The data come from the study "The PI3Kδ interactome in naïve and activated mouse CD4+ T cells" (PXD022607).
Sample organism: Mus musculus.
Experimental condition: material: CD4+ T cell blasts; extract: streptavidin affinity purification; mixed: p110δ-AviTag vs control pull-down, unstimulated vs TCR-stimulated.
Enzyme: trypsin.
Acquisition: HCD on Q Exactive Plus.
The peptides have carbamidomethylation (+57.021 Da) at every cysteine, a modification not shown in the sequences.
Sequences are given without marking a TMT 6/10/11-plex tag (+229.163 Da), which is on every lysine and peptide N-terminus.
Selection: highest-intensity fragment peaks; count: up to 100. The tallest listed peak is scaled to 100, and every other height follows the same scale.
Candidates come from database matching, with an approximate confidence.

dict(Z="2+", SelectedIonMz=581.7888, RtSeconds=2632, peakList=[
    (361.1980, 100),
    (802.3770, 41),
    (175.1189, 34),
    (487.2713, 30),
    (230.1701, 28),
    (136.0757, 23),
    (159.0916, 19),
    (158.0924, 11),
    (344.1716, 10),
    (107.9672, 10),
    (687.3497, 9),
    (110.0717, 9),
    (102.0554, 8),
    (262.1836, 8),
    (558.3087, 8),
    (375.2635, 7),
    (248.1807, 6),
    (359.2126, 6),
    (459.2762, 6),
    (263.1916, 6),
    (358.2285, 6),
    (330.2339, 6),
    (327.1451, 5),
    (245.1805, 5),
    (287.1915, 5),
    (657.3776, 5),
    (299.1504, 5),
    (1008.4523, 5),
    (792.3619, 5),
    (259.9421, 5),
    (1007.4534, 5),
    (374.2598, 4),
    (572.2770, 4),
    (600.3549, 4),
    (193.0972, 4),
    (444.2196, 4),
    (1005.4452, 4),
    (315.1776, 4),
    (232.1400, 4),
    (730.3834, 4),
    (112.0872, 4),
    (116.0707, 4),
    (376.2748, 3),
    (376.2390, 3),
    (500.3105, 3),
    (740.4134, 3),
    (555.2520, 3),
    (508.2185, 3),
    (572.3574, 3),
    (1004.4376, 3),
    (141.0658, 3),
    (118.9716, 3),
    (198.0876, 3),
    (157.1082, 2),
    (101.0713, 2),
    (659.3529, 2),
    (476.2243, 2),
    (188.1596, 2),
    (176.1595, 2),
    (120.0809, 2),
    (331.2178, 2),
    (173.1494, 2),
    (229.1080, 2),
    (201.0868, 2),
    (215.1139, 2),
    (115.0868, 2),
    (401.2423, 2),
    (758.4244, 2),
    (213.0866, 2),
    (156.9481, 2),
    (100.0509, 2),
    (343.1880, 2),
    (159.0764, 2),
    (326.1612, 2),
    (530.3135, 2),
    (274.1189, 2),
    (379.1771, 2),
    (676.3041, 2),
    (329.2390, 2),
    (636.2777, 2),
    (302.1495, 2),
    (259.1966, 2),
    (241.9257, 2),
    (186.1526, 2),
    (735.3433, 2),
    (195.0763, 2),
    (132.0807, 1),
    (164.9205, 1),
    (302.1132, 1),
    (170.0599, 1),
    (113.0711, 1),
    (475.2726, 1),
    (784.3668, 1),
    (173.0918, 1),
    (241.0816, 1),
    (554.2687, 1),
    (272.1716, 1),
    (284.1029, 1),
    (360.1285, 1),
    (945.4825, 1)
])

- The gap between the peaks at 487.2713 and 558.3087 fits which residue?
  Gap: 71.0374 | Match: alanine (A) | Residue mass: 71.0371

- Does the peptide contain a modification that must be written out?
  No, none to report.

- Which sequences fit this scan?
  * GAEAEDWR [99%]

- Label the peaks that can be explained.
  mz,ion
102.06,imm(E)
112.09,imm(R-NH3)
157.11,y1-H2O
158.09,y1-NH3
159.09,imm(W)
173.09,internal-AE-CO
175.12,y1
201.09,internal-AE
230.17,intact tag
259.20,a1
274.12,internal-DW-CO
287.19,b1
302.11,internal-DW
330.23,a2
343.19,y2-H2O
344.17,y2-NH3
358.23,b2
361.20,y2
459.28,a3
476.22,y3
487.27,b3
530.31,a4
558.31,b4
659.35,a5
676.30,y5
687.35,b5
784.37,b6-H2O
802.38,b6